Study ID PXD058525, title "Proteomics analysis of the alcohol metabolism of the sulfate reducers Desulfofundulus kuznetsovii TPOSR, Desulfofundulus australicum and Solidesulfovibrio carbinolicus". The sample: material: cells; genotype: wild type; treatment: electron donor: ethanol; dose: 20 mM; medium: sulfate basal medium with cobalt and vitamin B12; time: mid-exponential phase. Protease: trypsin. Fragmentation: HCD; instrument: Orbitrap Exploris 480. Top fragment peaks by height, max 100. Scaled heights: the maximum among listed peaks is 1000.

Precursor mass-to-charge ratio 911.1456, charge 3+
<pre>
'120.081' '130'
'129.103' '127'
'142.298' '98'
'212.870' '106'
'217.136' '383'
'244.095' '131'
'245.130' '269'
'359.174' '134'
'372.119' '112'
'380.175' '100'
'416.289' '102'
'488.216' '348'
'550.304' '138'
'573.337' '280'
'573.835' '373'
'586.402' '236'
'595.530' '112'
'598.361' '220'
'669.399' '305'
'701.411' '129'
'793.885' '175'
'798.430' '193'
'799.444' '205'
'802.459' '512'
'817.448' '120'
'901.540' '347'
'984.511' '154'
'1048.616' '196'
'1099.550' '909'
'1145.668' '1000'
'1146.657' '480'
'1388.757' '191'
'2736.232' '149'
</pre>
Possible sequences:
1) KDQLLAEWDPFNEPFVTDVAGVIK, probability 99%
PTMs: none; Explained intensity: 73%; Backbone bonds with an ion: 11 of 23; Protein match: DNA-directed RNA polymerase subunit beta' (rpoC, A0A4P6HIE3); Position in protein: 1008-1031; Precursor neutral mass: 2730.415 Da; Stretches of unproven order: K1-L5, P10-F11, N12-E13, V16-D18, V19-A20, G21-K24
Peaks accounted for: 120.08: Imm-F, 129.10: y1-H2O, 217.14: int. PF-CO, 244.10: int. DQ, 245.13: int. PF, 359.17: int. PFN, 416.29: y4, 488.22: int. PFNE, 573.34: y11++, 573.84: y11++ 13C, 586.40: y6, 598.36: b5, 669.40: b6, 793.89: b13++, 798.43: b7, 901.54: y9, 984.51: b8, 1048.62: y10, 1099.55: b9, 1145.67: y11, 1388.76: y13